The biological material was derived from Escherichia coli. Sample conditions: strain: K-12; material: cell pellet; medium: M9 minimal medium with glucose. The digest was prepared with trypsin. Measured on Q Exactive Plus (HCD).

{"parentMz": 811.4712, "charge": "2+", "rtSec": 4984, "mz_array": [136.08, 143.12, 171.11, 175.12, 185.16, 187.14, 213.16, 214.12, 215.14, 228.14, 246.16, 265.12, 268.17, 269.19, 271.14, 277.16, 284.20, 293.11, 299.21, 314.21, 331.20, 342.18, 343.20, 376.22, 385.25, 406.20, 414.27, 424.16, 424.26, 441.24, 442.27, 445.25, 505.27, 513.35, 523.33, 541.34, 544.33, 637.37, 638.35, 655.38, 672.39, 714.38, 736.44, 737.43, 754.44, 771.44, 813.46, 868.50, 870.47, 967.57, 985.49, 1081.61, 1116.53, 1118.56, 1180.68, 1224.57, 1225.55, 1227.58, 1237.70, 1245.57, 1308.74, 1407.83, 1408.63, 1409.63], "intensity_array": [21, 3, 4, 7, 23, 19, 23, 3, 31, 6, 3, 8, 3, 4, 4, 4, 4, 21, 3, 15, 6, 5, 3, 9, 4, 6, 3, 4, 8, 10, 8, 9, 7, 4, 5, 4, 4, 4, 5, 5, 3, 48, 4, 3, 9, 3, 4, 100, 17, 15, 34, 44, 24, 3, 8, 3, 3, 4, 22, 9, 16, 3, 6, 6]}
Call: TLVAGVNVPVQVGGGVR, probability 99%
Modifications: none; Formula: C71H124N22O21; Precursor mass error: -2.0 ppm; Matched intensity: 55%; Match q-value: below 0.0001; Protein match: 1-(5-phosphoribosyl)-5-[(5-phosphoribosylamino)methylideneamino] imidazole-4-carboxamide isomerase (hisA, Q9S5G4); Species: Escherichia coli; Precursor neutral mass: 1620.928 Da; Stretches of unproven order: T1-L2, G15-V16
Peak labels: int(VA-CO) (143.12); int(VA) (171.11); y_1 (175.12); a_2 (187.14); int(VN) (214.12); b_2 (215.14); int(VQ) (228.14); int(GVN) (271.14); int(LVA) (284.20); b_3 (314.21); y_3 (331.20); int(AGVN) (342.18); b_4 (385.25); b_5-H2O (424.26); b_5 (442.27); y_5 (445.25); b_6-H2O (523.33); b_6 (541.34); y_6 (544.33); b_7-H2O (637.37); b_7-NH3 (638.35); b_7 (655.38); y_7 (672.39); b_8-H2O (736.44); b_8-NH3 (737.43); b_8 (754.44); y_8 (771.44); y_9 (868.50); y_10 (967.57); y_11 (1081.61); y_12 (1180.68); y_13 (1237.70); y_14 (1308.74); y_15 (1407.83)
Likely interfering peptide: VLYEMDGVPEELAR, 2+, precursor 810.90. Ions: b_2 (213.16); y_2 (246.16); b_3 (376.22); b_4 (505.27); y_6 (714.38); y_8 (870.47); y_9 (985.49); y_10 (1116.53); y_11 (1245.57); y_12 (1408.63)